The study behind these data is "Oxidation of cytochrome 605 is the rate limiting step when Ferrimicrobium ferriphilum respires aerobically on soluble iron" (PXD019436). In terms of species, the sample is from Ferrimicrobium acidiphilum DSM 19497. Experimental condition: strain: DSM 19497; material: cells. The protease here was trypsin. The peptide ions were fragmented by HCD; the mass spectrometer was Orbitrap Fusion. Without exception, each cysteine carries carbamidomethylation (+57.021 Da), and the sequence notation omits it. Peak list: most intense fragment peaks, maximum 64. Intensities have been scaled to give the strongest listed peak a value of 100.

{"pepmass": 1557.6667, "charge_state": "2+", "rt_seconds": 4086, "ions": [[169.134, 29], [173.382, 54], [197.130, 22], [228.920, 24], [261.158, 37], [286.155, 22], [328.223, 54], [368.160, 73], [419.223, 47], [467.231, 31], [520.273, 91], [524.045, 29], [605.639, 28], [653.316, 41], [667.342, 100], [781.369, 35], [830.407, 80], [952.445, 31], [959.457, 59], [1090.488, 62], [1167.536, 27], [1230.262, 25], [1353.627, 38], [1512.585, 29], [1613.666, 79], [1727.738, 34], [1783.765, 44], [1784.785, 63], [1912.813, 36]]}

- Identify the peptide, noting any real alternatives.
  YGFVWQGNSYEGLTCDFMEYFTSAGGK
Match confidence: 0.99

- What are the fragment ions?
  667.342 -> y_7+, 520.273 -> y_6+, 830.407 -> y_8+, 1613.666 -> y_14+, 368.160 -> b_3+, 1090.488 -> y_10+, 959.457 -> y_9+, 419.223 -> y_5+, 1783.765 -> y_16+, 653.316 -> b_5+, 261.158 -> y_3+, 1912.813 -> y_17+, 781.369 -> b_6+, 952.445 -> b_8+, 467.231 -> b_4+, 286.155 -> internal-VW

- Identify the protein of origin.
  Putative ABC transporter-binding protein (FEAC_27220, A0A0D8FQH5), residues 204 to 230.

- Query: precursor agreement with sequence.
  Error -0.7 ppm vs. calculated m/z 1557.6679.

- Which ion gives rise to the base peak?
  At m/z 667.342: y_7+, corresponding to the last 7 residues (FTSAGGK), charge 1+.

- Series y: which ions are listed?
  y3, y5, y6, y7, y8, y9, y10, y14, y16 and y17.